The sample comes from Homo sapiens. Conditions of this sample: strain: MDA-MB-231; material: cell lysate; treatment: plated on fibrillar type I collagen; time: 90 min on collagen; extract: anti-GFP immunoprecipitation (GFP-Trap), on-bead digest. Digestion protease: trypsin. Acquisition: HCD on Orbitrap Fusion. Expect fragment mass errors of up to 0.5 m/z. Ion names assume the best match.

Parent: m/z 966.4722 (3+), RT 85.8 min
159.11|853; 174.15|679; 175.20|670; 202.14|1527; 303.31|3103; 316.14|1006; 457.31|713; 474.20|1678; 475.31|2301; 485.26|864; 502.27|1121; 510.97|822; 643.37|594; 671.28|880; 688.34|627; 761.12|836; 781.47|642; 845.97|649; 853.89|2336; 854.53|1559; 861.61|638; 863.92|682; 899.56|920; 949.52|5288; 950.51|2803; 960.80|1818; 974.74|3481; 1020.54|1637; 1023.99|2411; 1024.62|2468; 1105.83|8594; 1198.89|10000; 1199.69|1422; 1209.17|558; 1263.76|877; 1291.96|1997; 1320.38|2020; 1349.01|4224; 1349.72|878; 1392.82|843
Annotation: y(1)+ +R 175.20; y(2)+ +K 303.31; y(6)+ 781.47; y(8)+ +PA 949.52; y(8)++ 475.31; y(9)+ +A 1020.54; y(9)++ 510.97; y(11)+ +GW 1263.76; y(12)+ +E 1392.82; y(13)++ +K 761.12; y(15)++ +GE 853.89; y(17)++ +QI 974.74; y(19)++ +YV 1105.83; y(20)++ +W 1198.89; y(21)++ +W 1291.96; y(21)+++ 861.61; y(22)++ +G 1320.38; y(23)++ +G 1349.01; y(23)+++ 899.56; b(2)+ +NS 202.14; b(4)+ +GG 316.14; b(5)+ +W 502.27; b(6)+ +W 688.34; b(5)-NH3+ 485.26; b(6)-NH3+ 671.28; a(2)+ 174.15; a(5)+ 474.20; a(12)+ 1349.72; precursor-H2O+++ 960.80; immonium W 159.11
Assignment: NSGGWWYVQIGEKEGWAPASYIDKR [99%]
Calculated mass: 2896.3933 Da; Error: +0.5 ppm; Share of listed intensity explained: 82%; Bond coverage: 15 of 24; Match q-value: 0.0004; Organism: Homo sapiens